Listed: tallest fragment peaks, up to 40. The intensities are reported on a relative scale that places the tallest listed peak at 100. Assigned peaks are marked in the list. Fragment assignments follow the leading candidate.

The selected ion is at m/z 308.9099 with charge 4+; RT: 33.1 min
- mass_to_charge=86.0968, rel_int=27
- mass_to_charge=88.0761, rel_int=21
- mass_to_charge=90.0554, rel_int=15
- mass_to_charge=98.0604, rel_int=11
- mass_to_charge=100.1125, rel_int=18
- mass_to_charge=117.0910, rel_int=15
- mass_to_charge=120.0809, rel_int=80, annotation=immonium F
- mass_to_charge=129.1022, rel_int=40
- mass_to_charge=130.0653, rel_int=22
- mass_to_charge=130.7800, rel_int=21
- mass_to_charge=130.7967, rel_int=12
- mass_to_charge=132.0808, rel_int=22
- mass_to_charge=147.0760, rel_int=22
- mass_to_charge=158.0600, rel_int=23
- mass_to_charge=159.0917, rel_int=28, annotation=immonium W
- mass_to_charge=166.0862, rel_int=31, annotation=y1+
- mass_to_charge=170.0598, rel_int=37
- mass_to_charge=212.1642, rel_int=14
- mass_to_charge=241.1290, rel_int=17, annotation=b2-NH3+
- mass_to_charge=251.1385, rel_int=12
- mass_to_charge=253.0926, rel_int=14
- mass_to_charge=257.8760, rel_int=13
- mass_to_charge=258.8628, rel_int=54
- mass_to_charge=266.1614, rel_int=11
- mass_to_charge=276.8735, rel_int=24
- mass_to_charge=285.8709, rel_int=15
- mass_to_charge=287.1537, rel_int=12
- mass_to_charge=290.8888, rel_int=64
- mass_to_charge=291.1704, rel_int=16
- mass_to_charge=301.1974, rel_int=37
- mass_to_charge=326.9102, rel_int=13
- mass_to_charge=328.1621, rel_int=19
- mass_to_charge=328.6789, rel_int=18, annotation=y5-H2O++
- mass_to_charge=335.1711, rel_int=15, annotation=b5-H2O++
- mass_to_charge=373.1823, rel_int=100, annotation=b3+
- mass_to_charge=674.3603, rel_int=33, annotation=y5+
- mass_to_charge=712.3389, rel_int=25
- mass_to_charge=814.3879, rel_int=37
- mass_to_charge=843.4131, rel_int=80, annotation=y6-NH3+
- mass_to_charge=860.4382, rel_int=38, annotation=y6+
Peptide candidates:
1) TRDWKDHKF 90%
Mods: none
Calculated mass: 1231.6098 Da
Share of listed intensity explained: 39%
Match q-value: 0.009
Taxon: Homo sapiens

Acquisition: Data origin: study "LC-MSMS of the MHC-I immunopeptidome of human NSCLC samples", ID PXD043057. This sample is of Homo sapiens origin. The sample: material: lung tumor tissue; clinical group: non-small cell lung carcinoma; extract: MHC class I immunoprecipitation (W6/32), eluted peptides. Measurement was carried out with no protease digestion. MS used: orbitrap.